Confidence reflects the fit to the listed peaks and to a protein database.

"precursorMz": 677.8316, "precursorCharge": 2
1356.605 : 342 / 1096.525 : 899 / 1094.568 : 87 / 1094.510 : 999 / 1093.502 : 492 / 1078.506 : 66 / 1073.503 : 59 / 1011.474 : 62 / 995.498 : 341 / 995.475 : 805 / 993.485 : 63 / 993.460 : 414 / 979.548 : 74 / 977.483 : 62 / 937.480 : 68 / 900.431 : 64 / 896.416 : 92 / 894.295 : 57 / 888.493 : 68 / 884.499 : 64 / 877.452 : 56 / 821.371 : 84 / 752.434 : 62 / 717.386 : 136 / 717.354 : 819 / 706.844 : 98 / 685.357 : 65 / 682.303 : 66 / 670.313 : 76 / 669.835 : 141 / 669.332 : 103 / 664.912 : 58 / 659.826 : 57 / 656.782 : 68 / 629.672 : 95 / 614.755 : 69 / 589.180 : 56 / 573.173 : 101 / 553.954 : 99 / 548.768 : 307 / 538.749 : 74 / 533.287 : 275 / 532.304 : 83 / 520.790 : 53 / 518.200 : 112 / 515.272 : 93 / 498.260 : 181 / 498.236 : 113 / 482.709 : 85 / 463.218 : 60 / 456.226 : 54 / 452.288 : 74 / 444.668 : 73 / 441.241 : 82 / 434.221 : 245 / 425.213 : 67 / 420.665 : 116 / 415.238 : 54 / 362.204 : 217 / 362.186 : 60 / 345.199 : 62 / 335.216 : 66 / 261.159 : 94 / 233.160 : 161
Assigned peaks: no ion series assigned
Proposed peptides: no reliable match
Measured neutral mass: 1353.649 Da

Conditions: The sample was digested using trypsin. Fragment spectra were generated by CID and measured on timsTOF Pro.